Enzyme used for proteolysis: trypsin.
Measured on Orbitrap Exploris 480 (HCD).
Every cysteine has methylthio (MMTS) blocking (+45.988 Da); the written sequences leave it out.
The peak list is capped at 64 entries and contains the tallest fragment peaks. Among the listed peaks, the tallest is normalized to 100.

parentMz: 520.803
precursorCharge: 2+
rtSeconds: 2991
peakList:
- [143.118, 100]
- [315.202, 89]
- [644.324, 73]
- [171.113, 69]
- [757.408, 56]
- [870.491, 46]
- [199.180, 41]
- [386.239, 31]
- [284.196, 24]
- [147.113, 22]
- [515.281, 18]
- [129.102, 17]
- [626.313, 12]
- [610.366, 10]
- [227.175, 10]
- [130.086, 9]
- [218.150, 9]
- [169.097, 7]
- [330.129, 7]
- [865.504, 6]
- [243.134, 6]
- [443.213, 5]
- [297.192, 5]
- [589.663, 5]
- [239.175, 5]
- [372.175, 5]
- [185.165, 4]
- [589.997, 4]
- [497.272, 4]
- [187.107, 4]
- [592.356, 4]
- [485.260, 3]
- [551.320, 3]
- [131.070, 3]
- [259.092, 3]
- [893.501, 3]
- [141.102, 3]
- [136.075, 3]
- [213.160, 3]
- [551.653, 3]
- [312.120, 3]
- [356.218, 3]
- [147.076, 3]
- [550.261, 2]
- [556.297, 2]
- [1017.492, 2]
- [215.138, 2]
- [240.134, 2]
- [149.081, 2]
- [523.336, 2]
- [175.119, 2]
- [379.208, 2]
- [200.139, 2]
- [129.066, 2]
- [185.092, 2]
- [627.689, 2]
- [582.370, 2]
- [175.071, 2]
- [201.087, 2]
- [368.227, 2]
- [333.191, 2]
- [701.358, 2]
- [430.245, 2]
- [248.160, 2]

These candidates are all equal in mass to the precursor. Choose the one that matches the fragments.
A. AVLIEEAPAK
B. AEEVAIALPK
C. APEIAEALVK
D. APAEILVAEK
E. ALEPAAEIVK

A, AVLIEEAPAK. Matched b and y ions stand at 11 for A, 3 for B, 2 for C, 3 for D and 1 for E.

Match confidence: 99%
Fragment assignments: y1 (147.113); y2 (218.150); y3 (315.202); y4 (386.239); y5 (515.281); y6 (644.324); y7 (757.408); y7 2+ (379.208); y8 (870.491); b2 (171.113); b3 (284.196); y1-H2O (129.102); y1-NH3 (130.086); y2-H2O (200.139); y3-H2O (297.192); y4-H2O (368.227); y5-H2O (497.272); y6-H2O (626.313); a2 (143.118); int. AP-CO (141.102); int. AP (169.097); int. VL-CO (185.165); int. LI-CO (199.180); int. EA (201.087); int. VL (213.160); int. IE-CO (215.138); int. LI (227.175); int. APA (240.134); int. IE (243.134); int. EE (259.092); int. EEA-H2O (312.120); int. EEA (330.129); int. LIE (356.218); int. IEE (372.175); int. IEEA (443.213); int. LIEE (485.260)